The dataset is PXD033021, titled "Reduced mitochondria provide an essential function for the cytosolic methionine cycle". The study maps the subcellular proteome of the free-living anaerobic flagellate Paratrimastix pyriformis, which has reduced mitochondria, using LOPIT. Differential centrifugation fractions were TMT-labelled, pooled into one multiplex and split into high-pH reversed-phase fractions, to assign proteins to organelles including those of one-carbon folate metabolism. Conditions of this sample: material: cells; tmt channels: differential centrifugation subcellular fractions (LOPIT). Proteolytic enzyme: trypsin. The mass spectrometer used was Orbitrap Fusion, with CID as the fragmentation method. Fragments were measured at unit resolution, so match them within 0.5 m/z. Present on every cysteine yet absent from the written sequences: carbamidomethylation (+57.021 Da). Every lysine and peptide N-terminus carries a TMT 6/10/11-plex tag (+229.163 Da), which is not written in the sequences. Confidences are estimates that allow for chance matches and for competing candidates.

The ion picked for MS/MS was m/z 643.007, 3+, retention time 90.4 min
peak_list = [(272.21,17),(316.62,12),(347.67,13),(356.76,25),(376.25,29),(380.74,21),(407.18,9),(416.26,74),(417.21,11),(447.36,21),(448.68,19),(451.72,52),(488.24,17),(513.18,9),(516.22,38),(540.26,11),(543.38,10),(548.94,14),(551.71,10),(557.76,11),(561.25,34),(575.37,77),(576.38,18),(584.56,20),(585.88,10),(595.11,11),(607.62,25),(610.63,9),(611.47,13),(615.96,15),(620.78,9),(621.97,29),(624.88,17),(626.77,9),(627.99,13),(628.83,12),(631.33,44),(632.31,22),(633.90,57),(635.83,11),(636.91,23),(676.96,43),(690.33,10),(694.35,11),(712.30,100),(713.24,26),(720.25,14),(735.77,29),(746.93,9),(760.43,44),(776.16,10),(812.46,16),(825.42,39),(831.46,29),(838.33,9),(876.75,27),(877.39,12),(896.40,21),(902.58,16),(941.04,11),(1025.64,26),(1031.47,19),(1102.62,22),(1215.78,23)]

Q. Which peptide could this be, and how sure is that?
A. TTEAQAAEAIHSALER
Match probability: 0.99

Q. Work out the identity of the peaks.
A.
356.76,y6^2
416.26,b6^2
448.68,y8^2
488.24,y4
513.18,y9^2
516.22,b8^2
548.94,y10^2
551.71,b9^2
561.25,b3
575.37,y5
576.38,y5 iso1
584.56,y11^2
676.96,b11^2
694.35,y6-H2O
712.30,y6
713.24,y6 iso1
720.25,b12^2
760.43,b5
812.46,b14^2
825.42,y7
831.46,b6
896.40,y8
902.58,b7
1025.64,y9
1031.47,b8
1102.62,b9
1215.78,b10

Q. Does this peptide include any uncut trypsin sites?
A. No, none.

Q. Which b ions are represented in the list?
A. b3, b5, b6, b7, b8, b9, b10, b11, b12 and b14.

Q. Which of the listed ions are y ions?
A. y4, y5, y6, y7, y8, y9, y10 and y11.

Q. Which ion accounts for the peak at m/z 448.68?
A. m/z 448.68 is identified as y8^2, representing the last 8 residues (AIHSALER), charge 2+.